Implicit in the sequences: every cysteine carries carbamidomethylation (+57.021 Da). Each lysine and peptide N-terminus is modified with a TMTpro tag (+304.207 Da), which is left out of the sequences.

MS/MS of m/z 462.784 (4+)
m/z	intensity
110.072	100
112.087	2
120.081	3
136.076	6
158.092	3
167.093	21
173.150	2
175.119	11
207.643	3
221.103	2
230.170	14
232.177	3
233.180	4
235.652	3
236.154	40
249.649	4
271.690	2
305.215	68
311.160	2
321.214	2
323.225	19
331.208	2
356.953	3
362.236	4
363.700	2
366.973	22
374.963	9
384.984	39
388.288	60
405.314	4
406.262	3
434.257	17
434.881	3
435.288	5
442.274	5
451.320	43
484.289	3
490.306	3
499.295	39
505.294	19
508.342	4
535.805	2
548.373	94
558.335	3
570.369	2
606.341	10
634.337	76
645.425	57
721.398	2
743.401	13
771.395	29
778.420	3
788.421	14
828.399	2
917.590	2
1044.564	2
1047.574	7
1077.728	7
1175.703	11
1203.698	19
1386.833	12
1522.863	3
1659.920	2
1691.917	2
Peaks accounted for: imm H 110.072 | cleaved tag 305.215 | a1 406.262 | b1 434.257 | y1 451.320 | b2 505.294 | y2 548.373 | int HK 570.369 | a3 606.341 | b3 634.337 | y3 645.425 | a4 743.401 | b4 771.395 | y4 1077.728 | a5 1175.703 | b5 1203.698
Best candidate: EAEHKPPK (prob. 0.99)
PTMs: only the fixed ones | Elemental formula: C65[13C]21H141N15[15N]6O22 | Calculated monoisotopic mass: 1847.1087 Da | Bonds covered: 7 of 7

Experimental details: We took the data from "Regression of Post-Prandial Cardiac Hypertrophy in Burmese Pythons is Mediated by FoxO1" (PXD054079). The sample was prepared from Python bivittatus. Sample details: material: heart ventricle tissue; mixed: pooled feeding timepoints (TMT multiplex). Cleaved with trypsin. Spectra from Q Exactive HF-X. Multiply charged fragments may be listed at their singly charged m/z, since the data were charge-deconvoluted.